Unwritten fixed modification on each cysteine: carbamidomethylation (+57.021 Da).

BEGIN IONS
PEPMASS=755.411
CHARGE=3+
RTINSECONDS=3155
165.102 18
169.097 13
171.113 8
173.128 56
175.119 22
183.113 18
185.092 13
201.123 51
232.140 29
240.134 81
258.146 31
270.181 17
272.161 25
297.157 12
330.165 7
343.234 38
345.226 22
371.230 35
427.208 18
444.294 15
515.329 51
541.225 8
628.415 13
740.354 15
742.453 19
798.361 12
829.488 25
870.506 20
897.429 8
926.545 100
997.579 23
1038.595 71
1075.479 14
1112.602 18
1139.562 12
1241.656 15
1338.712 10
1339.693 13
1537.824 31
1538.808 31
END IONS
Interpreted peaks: y_1+ (175.12) | y_2+ (232.14) | y_3+ (345.23) | y_4+ (444.29) | y_5+ (515.33) | y_6+ (628.42) | y_7+ (742.45) | y_8+ (829.49) | y_9+ (926.55) | y_10+ (997.58) | y_11+ (1112.60) | y_12+ (1241.66) | y_15+ (1537.82) | b_2+ (201.12) | b_3+ (258.15) | b_4+ (371.23) | b_13+ (1338.71) | b_2-H2O+ (183.11) | b_3-H2O+ (240.13) | a_2+ (173.13) | a_4+ (343.23) | int PA (169.10) | int GL (171.11) | int PS (185.09) | int GLV (270.18) | int TGL (272.16) | int PAQ (297.16) | int PAQED (541.23)
Peptide call: VTGLVEKPAQEDAPSNLAVIGR
P(correct): 99%
Modified residues: none
Elemental formula: C98H166N28O33
Bonds covered: 16 of 21
Measured neutral mass: 2263.211 Da

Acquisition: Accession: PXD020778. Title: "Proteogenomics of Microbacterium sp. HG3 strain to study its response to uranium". This one is from Microbacterium sp. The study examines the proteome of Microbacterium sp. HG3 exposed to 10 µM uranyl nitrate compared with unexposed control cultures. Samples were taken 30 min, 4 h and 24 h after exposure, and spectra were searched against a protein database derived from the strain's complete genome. The sample: strain: HG3. The digesting enzyme was trypsin. Acquisition instrument: Q Exactive HF.